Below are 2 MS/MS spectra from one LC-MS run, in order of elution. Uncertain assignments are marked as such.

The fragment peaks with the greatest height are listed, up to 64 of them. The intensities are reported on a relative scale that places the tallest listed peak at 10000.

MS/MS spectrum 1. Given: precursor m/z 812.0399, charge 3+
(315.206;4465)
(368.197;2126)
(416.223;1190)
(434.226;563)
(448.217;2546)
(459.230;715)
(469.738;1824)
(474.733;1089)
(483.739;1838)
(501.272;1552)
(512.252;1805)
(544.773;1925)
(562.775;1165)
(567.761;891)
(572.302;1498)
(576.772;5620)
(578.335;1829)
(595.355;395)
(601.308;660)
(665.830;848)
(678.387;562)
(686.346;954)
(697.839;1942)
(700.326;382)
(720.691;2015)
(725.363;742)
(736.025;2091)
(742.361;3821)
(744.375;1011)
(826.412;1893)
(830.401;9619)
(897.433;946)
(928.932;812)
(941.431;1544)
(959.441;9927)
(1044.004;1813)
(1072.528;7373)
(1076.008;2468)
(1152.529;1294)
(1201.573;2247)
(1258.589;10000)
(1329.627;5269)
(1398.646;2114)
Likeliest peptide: no confident match

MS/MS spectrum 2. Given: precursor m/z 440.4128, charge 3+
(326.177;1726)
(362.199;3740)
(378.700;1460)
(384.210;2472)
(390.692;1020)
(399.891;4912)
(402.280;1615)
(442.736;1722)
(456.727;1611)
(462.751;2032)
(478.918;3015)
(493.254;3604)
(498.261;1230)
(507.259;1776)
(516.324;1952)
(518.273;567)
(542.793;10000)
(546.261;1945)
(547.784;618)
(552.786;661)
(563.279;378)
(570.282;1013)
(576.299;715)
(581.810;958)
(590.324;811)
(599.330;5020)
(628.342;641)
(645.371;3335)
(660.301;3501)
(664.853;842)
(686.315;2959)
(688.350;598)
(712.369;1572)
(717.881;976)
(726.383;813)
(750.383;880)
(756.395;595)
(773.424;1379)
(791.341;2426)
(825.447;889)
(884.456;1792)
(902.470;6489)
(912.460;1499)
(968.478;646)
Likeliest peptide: no reliable match

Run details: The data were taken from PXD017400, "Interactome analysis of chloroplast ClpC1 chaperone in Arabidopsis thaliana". This sample is of Arabidopsis thaliana origin. Proteins were digested with trypsin. These spectra were measured on Q Exactive.